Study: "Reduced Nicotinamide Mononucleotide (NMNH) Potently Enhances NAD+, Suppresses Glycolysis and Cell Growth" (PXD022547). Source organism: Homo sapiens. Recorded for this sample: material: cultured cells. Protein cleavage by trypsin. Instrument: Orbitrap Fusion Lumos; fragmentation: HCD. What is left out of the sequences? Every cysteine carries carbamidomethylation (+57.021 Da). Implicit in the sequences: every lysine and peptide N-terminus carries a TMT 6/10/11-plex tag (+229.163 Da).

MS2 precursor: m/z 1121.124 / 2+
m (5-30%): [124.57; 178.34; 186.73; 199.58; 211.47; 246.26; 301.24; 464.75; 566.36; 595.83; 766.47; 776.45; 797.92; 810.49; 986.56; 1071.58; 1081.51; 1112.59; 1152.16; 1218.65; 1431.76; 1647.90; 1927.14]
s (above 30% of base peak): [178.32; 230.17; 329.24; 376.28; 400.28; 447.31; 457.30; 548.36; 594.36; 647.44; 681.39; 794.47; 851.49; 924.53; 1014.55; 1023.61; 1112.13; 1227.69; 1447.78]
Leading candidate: VAGHSLGYGFVNYVTAK
Probability correct: 99%
Mods: only the fixed ones
Chemical formula: C99[13C]8H163N23[15N]2O27
Share of listed intensity explained: 78%
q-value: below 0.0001
Taxon: Homo sapiens
Measured neutral mass: 2240.233 Da
Order not shown by the fragments: none
Marked peaks: [(230.17, "cleaved tag"), (301.24, "a1+"), (329.24, "b1+"), (376.28, "y1+"), (400.28, "b2+"), (447.31, "y2+"), (457.30, "b3+"), (548.36, "y3+"), (566.36, "a4+"), (594.36, "b4+"), (647.44, "y4+"), (681.39, "b5+"), (794.47, "b6+"), (797.92, "b13++"), (810.49, "y5+"), (851.49, "b7+"), (924.53, "y6+"), (986.56, "a8+"), (1014.55, "b8+"), (1023.61, "y7+"), (1071.58, "b9+"), (1112.13, "prec-H2O++"), (1218.65, "b10+"), (1227.69, "y9+"), (1431.76, "b12+"), (1447.78, "y11+"), (1647.90, "y13+")]